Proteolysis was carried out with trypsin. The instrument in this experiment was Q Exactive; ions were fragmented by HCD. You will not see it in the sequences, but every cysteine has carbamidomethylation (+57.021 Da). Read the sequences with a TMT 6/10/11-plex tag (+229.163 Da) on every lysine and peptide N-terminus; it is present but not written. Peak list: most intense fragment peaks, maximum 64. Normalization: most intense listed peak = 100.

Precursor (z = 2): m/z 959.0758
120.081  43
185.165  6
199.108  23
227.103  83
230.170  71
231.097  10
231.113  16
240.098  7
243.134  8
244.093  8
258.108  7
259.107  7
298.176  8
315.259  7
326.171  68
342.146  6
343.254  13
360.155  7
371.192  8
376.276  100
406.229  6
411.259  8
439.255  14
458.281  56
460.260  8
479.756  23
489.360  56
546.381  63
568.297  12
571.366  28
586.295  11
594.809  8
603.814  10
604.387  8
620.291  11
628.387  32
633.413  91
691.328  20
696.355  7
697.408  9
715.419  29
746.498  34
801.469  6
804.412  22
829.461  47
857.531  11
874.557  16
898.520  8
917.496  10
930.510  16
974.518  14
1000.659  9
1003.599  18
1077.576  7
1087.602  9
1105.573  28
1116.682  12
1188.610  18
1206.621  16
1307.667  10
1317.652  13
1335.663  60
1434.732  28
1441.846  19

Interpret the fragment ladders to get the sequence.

Precursor m/z 959.0758, charge 2+, neutral mass 1916.137 Da.

y-ion series, C-terminus onward, starting at 19.018 (water plus a proton):
y1 376.276: +357.258 = K(+229.16)
y2 489.360: +113.084 = L/I
y3 604.387: +115.027 = D
y ion 1000.659: +396.272 = a gap that this step does not resolve
Mass difference, last y ion to MH+: 916.49 = a gap that this step does not resolve

Reading from the N-terminal end, the b series starts at a proton (1.007):
b2 460.260: +459.253 = possibly E + T, or M + V, after taking off the terminal +229.16 (order not shown)
b3 620.291: +160.031 = C(+57.02)
b4 691.328: +71.037 = A
b5 804.412: +113.084 = L/I
b6 917.496: +113.084 = L/I
b7 974.518: +57.022 = G
b8 1087.602: +113.084 = L/I

From b 1087.602, y 604.387 and the neutral mass: 226.16 = a gap consistent with L/I + L/I

So far the sequence reads [459.253]CALLGL[226.16]DLK, with masses in place of the unread parts. Each L may be isoleucine.

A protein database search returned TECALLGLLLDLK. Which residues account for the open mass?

Gap 459.253 -> [+229.1629]-TE (459.253)
Gap 226.16 -> LL (226.168)
Peptide mass: 1916.142 Da (calculated).

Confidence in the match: near certain
Annotated peaks: {"tag ion": 230.170, "y(1)": 376.276, "b(2)": 460.260, "y(2)": 489.360, "y(3)": 604.387, "b(3)": 620.291, "b(4)": 691.328, "b(5)": 804.412, "b(6)": 917.496, "b(7)": 974.518, "y(7)": 1000.659, "b(8)": 1087.602}